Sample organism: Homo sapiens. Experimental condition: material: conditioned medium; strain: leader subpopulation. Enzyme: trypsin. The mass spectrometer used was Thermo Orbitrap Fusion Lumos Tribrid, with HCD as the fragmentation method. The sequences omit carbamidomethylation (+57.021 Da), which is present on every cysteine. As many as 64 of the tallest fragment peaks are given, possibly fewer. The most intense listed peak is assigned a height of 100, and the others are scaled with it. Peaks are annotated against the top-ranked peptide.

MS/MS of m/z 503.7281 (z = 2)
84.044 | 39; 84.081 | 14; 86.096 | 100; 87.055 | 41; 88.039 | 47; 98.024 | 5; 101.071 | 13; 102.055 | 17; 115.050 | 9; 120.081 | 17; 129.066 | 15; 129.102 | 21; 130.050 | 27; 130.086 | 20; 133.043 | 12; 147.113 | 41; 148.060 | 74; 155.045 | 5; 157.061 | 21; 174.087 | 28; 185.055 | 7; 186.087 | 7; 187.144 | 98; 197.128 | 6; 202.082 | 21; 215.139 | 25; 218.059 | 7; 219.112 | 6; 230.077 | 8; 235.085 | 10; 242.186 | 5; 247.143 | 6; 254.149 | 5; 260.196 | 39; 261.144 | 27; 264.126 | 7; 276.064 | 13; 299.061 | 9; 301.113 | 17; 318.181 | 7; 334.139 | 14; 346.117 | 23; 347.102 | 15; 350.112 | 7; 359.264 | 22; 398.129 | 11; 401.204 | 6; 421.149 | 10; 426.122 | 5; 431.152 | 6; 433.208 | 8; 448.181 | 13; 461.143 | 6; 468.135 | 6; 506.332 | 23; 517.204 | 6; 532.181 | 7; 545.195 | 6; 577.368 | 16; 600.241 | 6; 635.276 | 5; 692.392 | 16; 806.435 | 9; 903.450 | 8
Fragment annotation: imm. L/I at 86.096, a2 at 187.144, y1 at 148.060, imm. D at 88.039, imm. E-H2O at 84.044, y1-H2O at 130.050, y2 at 261.144, b2 at 215.139, int(CGQ) at 346.117, imm. E at 102.055, int(ADC) at 347.102, imm. Q at 101.071, imm. C(cam) at 133.043, int(DCGQ) at 461.143, b2-H2O at 197.128, b4 at 401.204, b6-H2O at 600.241
First choice: TIADCGQLE
Probability correct: 0.98
Next best: -
Share of listed intensity explained: 47% | Species: Homo sapiens | Observed mass: 1005.442 Da | Stretches of unproven order: T1-I2, A3-D4, C5-Q7